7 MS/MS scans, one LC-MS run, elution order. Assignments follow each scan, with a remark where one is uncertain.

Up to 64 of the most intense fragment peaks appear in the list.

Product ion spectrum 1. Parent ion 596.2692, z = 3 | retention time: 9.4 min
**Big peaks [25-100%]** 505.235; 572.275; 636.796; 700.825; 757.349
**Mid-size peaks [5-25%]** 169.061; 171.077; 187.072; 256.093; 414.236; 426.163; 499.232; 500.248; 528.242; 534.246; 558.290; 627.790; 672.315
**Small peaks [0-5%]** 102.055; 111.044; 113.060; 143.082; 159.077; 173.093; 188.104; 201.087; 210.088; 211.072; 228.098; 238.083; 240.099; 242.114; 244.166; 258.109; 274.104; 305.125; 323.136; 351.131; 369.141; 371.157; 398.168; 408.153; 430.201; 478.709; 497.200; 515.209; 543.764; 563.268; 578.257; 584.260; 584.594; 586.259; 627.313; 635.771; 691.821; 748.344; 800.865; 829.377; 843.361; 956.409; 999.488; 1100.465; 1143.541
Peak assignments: 102.055 -> a1 | 143.082 -> internal-P[+15.9949]G-CO | 159.077 -> a2 | 169.061 -> b2-H2O | 171.077 -> internal-P[+15.9949]G | 173.093 -> internal-SP[+15.9949]-CO | 187.072 -> b2 | 201.087 -> internal-SP[+15.9949] | 240.099 -> internal-GSP[+15.9949]-H2O | 242.114 -> internal-P[+15.9949]GA | 244.166 -> y2 | 256.093 -> b3-H2O | 258.109 -> internal-GSP[+15.9949] | 274.104 -> b3 | 369.141 -> b4-H2O | 371.157 -> internal-P[+15.9949]GAE | 414.236 -> y4 | 426.163 -> b5-H2O | 497.200 -> b6-H2O | 500.248 -> y10++ | 505.235 -> y16+++ | 515.209 -> b6 | 534.246 -> y17+++ | 543.764 -> y11++ | 558.290 -> y6 | 563.268 -> y12-H2O++ | 572.275 -> y12++ | 586.259 -> internal-P[+15.9949]GRDGS | 627.790 -> y13-H2O++ | 636.796 -> y13++ | 672.315 -> y14++ | 691.821 -> y15-H2O++ | 700.825 -> y15++ | 748.344 -> y16-H2O++ | 757.349 -> y16++ | 800.865 -> y17++ | 829.377 -> y18++ | 999.488 -> y10 | 1143.541 -> y12
Sequences that fit:
- EGSP[+15.9949]GAEGSP[+15.9949]GRDGSP[+15.9949]GPK: 75%
Observed mass: 1785.786 Da

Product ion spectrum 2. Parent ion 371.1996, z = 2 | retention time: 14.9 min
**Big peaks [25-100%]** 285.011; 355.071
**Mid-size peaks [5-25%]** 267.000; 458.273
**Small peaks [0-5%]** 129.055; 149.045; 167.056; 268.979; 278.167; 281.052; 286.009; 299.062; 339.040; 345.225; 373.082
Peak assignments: 278.167 -> y5++ | 345.225 -> y3 | 458.273 -> y4
Sequences that fit:
- EGPP[+15.9949]GLR: 40%
Observed mass: 740.385 Da

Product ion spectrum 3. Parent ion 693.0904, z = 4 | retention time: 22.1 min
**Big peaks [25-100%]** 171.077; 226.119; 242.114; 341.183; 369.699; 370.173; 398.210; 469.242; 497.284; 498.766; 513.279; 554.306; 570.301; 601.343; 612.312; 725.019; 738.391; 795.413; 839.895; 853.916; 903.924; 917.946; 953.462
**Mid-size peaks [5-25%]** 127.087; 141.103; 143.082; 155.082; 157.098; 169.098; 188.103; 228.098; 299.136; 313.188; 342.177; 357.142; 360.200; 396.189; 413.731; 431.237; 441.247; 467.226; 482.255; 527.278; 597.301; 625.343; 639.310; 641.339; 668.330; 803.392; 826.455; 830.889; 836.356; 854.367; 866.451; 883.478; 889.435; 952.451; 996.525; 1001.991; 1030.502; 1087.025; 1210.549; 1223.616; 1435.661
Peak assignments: 127.087 -> internal-GP-CO | 141.103 -> internal-PA-CO | 143.082 -> internal-P[+15.9949]G-CO | 155.082 -> internal-GP | 157.098 -> internal-VG | 169.098 -> internal-PA | 171.077 -> internal-P[+15.9949]G | 226.119 -> internal-GPA | 242.114 -> b3 | 299.136 -> b4 | 341.183 -> internal-P[+15.9949]GAV | 342.177 -> a5 | 369.699 -> y8++ | 370.173 -> b5 | 396.189 -> internal-P[+15.9949]GPAG | 398.210 -> y9++ | 441.247 -> a6 | 467.226 -> internal-P[+15.9949]GPAGA | 469.242 -> b6 | 482.255 -> y11++ | 497.284 -> y5 | 554.306 -> y6 | 597.301 -> b8 | 625.343 -> y7 | 639.310 -> y15++ | 668.330 -> y23+++ | 725.019 -> y25+++ | 738.391 -> y8 | 795.413 -> y9 | 803.392 -> y18++ | 830.889 -> b20-H2O++ | 839.895 -> b20++ | 853.916 -> y19++ | 866.451 -> y10 | 889.435 -> y20++ | 903.924 -> b22++ | 917.946 -> y21++ | 952.451 -> b23++ | 953.462 -> y22++ | 1001.991 -> y23++ | 1030.502 -> y24++ | 1087.025 -> y25++
Sequences that fit:
- GAP[+15.9949]GAVGAP[+15.9949]GPAGATGDRGEAGPAGP[+15.9949]AGPAGPR: 35%
- GAP[+15.9949]GAVGAP[+15.9949]GPAGATGDRGEAGPAGPAGP[+15.9949]AGPR: 20%
- GAP[+15.9949]GAVGAP[+15.9949]GPAGATGDRGEAGPAGPAGPAGP[+15.9949]R: 20%
Observed mass: 2768.332 Da

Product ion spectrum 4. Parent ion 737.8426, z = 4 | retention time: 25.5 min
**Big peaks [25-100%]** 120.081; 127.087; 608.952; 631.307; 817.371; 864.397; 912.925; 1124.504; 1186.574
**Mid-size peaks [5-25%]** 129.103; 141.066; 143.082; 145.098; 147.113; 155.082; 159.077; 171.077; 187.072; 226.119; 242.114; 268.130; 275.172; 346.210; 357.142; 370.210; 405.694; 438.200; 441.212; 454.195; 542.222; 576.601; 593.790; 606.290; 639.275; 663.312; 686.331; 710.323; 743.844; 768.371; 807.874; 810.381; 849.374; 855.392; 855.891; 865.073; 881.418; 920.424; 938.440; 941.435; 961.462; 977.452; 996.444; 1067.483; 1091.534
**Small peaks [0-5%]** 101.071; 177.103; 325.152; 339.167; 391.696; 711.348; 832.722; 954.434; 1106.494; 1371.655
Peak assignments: 101.071 -> immonium Q | 120.081 -> immonium F | 127.087 -> internal-GP-CO | 129.103 -> y1-H2O | 143.082 -> internal-P[+15.9949]G-CO | 147.113 -> y1 | 155.082 -> internal-GP | 159.077 -> a2 | 171.077 -> internal-P[+15.9949]G | 187.072 -> b2 | 226.119 -> internal-GPA | 242.114 -> internal-QP[+15.9949] | 268.130 -> internal-P[+15.9949]GP | 275.172 -> y3 | 325.152 -> internal-GPP[+15.9949]G | 339.167 -> internal-P[+15.9949]GPA | 346.210 -> y4 | 357.142 -> b4 | 370.210 -> internal-P[+15.9949]GAK | 438.200 -> internal-P[+15.9949]GPP[+15.9949]G | 454.195 -> b5 | 542.222 -> internal-P[+15.9949]GADGQ | 576.601 -> y19+++ | 593.790 -> y13++ | 608.952 -> y20+++ | 631.307 -> y7 | 686.331 -> y15++ | 743.844 -> y16++ | 807.874 -> y18++ | 817.371 -> y9 | 849.374 -> b10 | 855.392 -> y19-H2O++ | 855.891 -> y19-NH3++ | 864.397 -> y19++ | 912.925 -> y20++ | 941.435 -> y21++ | 996.444 -> b11 | 1067.483 -> b12 | 1106.494 -> b13-H2O | 1124.504 -> b13 | 1186.574 -> y13 | 1371.655 -> y15
Sequences that fit:
- GEP[+15.9949]GPP[+15.9949]GPAGFAGPP[+15.9949]GADGQP[+15.9949]GAKGEP[+15.9949]GDAGAK: 70%
Observed mass: 2947.341 Da

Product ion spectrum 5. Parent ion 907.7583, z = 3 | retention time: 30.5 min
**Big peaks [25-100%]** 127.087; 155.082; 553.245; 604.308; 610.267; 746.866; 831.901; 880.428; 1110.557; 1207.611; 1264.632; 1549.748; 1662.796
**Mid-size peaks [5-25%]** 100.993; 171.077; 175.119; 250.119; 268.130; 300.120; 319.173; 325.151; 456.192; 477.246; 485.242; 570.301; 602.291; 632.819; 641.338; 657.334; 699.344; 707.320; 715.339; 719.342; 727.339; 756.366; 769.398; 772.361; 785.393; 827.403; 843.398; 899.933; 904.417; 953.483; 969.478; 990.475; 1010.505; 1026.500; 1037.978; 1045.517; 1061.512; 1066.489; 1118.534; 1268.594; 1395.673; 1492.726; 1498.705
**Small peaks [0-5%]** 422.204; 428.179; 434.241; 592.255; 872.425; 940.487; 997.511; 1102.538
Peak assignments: 175.119 -> y1 | 485.242 -> y11++ | 570.301 -> y6 | 657.334 -> y7 | 727.339 -> y16++ | 785.393 -> y9 | 872.425 -> y10 | 904.417 -> y20++ | 969.478 -> y11 | 1026.500 -> y12 | 1037.978 -> y23++ | 1066.489 -> y24++ | 1268.594 -> b14
Sequences that fit:
- GFSGLQGPP[+15.9949]GPP[+15.9949]GSP[+15.9949]GEQGPSGASGP[+15.9949]AGPR: 15%
- GFSGLQGPP[+15.9949]GPP[+15.9949]GSP[+15.9949]GEQGPSGASGPAGP[+15.9949]R: 15%
Observed mass: 2720.253 Da

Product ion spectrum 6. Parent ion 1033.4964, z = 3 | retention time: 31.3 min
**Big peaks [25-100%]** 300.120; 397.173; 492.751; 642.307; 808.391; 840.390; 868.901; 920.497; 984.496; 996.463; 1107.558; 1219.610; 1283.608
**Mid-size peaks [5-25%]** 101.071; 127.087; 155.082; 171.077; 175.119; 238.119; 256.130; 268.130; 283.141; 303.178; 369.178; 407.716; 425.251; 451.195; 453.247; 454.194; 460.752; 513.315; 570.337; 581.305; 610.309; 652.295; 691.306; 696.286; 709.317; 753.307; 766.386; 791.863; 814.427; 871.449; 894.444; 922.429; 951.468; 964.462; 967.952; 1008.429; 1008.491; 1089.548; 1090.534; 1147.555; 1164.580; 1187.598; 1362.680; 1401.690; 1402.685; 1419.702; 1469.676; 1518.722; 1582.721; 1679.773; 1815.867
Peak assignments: 101.071 -> immonium Q | 127.087 -> a2 | 155.082 -> b2 | 171.077 -> internal-P[+15.9949]G | 175.119 -> y1 | 238.119 -> internal-GPT-H2O | 256.130 -> internal-GPT | 268.130 -> internal-GPP[+15.9949] | 283.141 -> b3 | 300.120 -> internal-P[+15.9949]GE | 303.178 -> y3 | 369.178 -> internal-TGPP[+15.9949] | 397.173 -> internal-PP[+15.9949]GE | 407.716 -> y8++ | 425.251 -> a5 | 453.247 -> b5 | 460.752 -> y10-CH4SO++ | 492.751 -> y10++ | 513.315 -> y5 | 570.337 -> y6 | 581.305 -> b6 | 610.309 -> y13-CH4SO++ | 642.307 -> y13++ | 766.386 -> b8 | 791.863 -> y16++ | 808.391 -> y17-CH4SO++ | 814.427 -> y8 | 840.390 -> y17++ | 868.901 -> y18++ | 871.449 -> y9 | 894.444 -> b9 | 920.497 -> y10-CH4SO | 951.468 -> b10 | 964.462 -> y21-CH4SO++ | 967.952 -> y20++ | 984.496 -> y10 | 996.463 -> y21++ | 1008.491 -> b11 | 1089.548 -> b12-H2O | 1090.534 -> b12-NH3 | 1107.558 -> b12 | 1147.555 -> b13-NH3 | 1164.580 -> b13 | 1219.610 -> y13-CH4SO | 1283.608 -> y13 | 1362.680 -> b15 | 1401.690 -> b16-H2O | 1402.685 -> b16-NH3 | 1419.702 -> b16 | 1469.676 -> y15 | 1518.722 -> y16-CH4SO | 1582.721 -> y16 | 1679.773 -> y17 | 1815.867 -> b20
Sequences that fit:
- GPQGLQGQQGGVGPTGPP[+15.9949]GEP[+15.9949]GEP[+15.9949]GPM[+15.9949]GPIGAR: 50%
- GPQGLQGQQGGVGPTGPP[+15.9949]GEP[+15.9949]GEP[+15.9949]GP[+15.9949]MGPIGAR: 25%
Observed mass: 3097.467 Da

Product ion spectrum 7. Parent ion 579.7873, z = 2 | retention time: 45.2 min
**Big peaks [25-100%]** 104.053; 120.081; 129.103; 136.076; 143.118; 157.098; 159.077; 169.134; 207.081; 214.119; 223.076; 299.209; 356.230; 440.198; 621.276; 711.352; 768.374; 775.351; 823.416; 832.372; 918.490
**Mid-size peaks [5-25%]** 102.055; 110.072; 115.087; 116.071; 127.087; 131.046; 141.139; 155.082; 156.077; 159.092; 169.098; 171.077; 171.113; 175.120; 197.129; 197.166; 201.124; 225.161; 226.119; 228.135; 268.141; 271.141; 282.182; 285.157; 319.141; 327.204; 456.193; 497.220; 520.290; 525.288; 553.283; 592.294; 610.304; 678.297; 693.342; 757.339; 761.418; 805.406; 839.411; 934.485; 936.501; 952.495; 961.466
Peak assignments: 104.053 -> immonium M | 129.103 -> a2 | 157.098 -> b2 | 159.077 -> y2-CH4SO | 214.119 -> b3 | 223.076 -> y2 | 228.135 -> internal-GLG | 299.209 -> a4 | 327.204 -> b4 | 440.198 -> internal-PGPMG | 520.290 -> b7-H2O | 553.283 -> internal-PGPMGL | 621.276 -> y6 | 678.297 -> y7 | 711.352 -> y8-CH4SO | 768.374 -> y9-CH4SO | 775.351 -> y8 | 805.406 -> b10-H2O | 823.416 -> b10 | 832.372 -> y9 | 918.490 -> b11-H2O | 936.501 -> b11
Sequences that fit:
- GVGLGPGPMGLM[+15.9949]G: 90%
Intensity explained: 52%; Backbone bonds with an ion: 8 of 12; Observed mass: 1157.560 Da

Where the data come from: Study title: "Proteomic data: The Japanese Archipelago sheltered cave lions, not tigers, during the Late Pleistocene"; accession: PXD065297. Modern bone powder (20 mg) incubated in 50 mM ammonium bicarbonate at 65 °C, BCA-quantified, 20 µg digested overnight with trypsin, C18 StageTip cleanup; nanoLC C18 15 cm column, 77-min gradient, Orbitrap DDA. Conditions of this sample: organism: Panthera tigris; material: bone; setting: modern museum specimen; extract: ammonium bicarbonate extraction, trypsin digestion. Protein digestion was performed with trypsin. MS/MS on Orbitrap Exploris 480, fragmentation by HCD.